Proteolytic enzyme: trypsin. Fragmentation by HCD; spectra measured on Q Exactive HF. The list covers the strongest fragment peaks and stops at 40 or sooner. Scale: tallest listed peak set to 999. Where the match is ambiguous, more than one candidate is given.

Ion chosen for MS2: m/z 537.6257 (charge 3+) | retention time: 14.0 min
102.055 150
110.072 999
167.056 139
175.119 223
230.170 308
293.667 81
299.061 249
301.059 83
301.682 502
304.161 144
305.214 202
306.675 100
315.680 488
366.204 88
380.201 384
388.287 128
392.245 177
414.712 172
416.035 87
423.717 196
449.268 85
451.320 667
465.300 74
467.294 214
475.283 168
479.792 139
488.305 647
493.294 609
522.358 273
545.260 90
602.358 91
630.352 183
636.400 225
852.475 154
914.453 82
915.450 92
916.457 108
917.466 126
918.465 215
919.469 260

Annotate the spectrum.
451.320 [y1]; 522.358 [y2]; 636.400 [y3]; 852.475 [y5]; 392.245 [b1]; 493.294 [b2]; 630.352 [b3]; 315.680 [b3 2+]; 380.201 [b4 2+]; 423.717 [b5 2+]; 545.260 [b7 2+]; 475.283 [b2-H2O]; 306.675 [b3-H2O 2+]; 414.712 [b5-H2O 2+]; 465.300 [a2]; 602.358 [a3]; 102.055 [imm(E)]; 110.072 [imm(H)]; 305.214 [tag ion]

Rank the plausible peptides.
- [TMTpro]-STHESENAK[TMTpro] (0.99)

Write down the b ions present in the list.
b1, b2, b3, b4, b5 and b7.

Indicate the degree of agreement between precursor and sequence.
Calculation gives m/z 537.6258, hence an error of -0.3 ppm.